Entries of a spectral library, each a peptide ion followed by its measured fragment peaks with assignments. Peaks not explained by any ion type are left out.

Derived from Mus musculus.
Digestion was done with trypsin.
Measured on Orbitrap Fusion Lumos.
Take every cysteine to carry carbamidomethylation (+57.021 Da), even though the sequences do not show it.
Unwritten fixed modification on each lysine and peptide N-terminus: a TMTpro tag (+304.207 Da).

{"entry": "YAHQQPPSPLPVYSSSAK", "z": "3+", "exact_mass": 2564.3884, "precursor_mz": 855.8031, "mz_values": [110.071,136.075,169.133,183.149,195.112,197.128,211.143,264.134,282.144,305.214,360.189,379.197,440.282,451.319,468.277,492.281,522.356,539.314,609.387,648.377,676.372,696.419,776.435,783.451,804.430,904.494,915.465,932.488,946.513,1029.541,1142.635,1195.614,1633.908], "intensity_values": [1354,771,1785,928,671,1335,745,1344,2399,1604,638,640,1137,4011,2991,1702,1556,4468,1642,2167,5400,2301,1676,2949,7183,1339,988,10000,2783,1128,3325,939,1146], "annotation": ["imm H","imm Y","int PV-28","int PL-28","int PP","int PV","int PL","int PPS-18","int PPS","tag ion","int PVY","int PPSP","a1","y1","b1","int PPSPL","y2","b2","y3","a3","b3","y4","a4","y5","b4","a5","b5-17","b5","y6","b6","y8","b8-18","y13"]}
Confidence in the match: almost certain, 99%